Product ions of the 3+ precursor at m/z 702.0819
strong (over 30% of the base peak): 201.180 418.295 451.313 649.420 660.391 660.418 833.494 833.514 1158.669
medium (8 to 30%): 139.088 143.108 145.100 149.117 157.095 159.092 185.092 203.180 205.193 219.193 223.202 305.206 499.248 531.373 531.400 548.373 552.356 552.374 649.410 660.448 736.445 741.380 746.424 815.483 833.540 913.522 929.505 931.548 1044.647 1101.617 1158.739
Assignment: (itraq8)-LLEPSSLGGIPSPTK(itraq8)
Probability: 99%
PTMs: an iTRAQ 8-plex tag on the N-terminus and an iTRAQ 8-plex tag on K15
Formula: C81[13C]14H162N22[15N]2O28
Share of listed intensity explained: 57%
Cleavages seen: 11 of 14
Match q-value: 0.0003
Protein: Mitochondrial import inner membrane translocase subunit TIM22 (TIMM22, A0ABI8ANQ7)
Measured neutral mass: 2103.224 Da
Peak identities: 660.42: b3, 418.30: b1, 451.31: y1, 649.42: y3, 833.49: y5, 1158.67: b9, 531.37: b2, 157.10: internal PS-CO, 913.52: b6-H2O, 552.37: y2, 185.09: internal PS, 931.55: b6, 736.45: y4, 1101.62: b8, 815.48: y5-H2O, 499.25: internal PSSLGG

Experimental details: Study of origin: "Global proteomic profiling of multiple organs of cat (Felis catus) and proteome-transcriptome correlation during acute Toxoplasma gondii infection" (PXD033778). Organism(s): Felis catus. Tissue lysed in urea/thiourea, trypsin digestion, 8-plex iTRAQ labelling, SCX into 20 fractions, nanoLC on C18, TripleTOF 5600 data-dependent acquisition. The sample: time: 7 days post-infection. The peptides come from proteins digested with trypsin. Note that the instrument was TripleTOF 5600.